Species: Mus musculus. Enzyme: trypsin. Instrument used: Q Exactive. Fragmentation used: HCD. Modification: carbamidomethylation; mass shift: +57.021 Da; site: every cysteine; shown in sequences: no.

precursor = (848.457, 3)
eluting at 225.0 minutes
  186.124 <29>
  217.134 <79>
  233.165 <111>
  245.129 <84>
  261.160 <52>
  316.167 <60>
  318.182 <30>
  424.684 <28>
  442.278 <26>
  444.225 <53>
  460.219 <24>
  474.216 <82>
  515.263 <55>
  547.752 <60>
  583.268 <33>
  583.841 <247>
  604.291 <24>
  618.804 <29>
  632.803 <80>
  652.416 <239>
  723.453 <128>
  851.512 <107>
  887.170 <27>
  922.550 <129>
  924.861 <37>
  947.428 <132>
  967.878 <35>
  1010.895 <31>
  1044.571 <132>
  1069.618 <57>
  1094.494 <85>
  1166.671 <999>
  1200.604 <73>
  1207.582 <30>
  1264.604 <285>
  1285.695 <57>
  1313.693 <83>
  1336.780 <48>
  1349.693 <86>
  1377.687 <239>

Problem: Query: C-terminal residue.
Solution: Arginine (R).

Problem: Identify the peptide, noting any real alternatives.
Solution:
* DTDRM(+15.99)VNVFLGIPFAQAPLGPLR [firm]

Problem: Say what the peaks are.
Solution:
217.13: internal-PF-CO
233.17: internal-FL-CO
245.13: internal-PF
261.16: internal-FL
316.17: internal-PFA
318.18: internal-FLG
424.68: b7++
442.28: y4
444.23: internal-PFAQ
474.22: b8++
515.26: internal-PFAQA
547.75: b9++
583.84: y11++
604.29: b10++
632.80: b11++
652.42: y6
723.45: y7
851.51: y8
922.55: y9
947.43: b8
1069.62: y10
1094.49: b9
1166.67: y11
1200.60: b11-CH4SO
1207.58: b10
1264.60: b11
1313.69: b12-CH4SO
1336.78: y13
1349.69: a12
1377.69: b12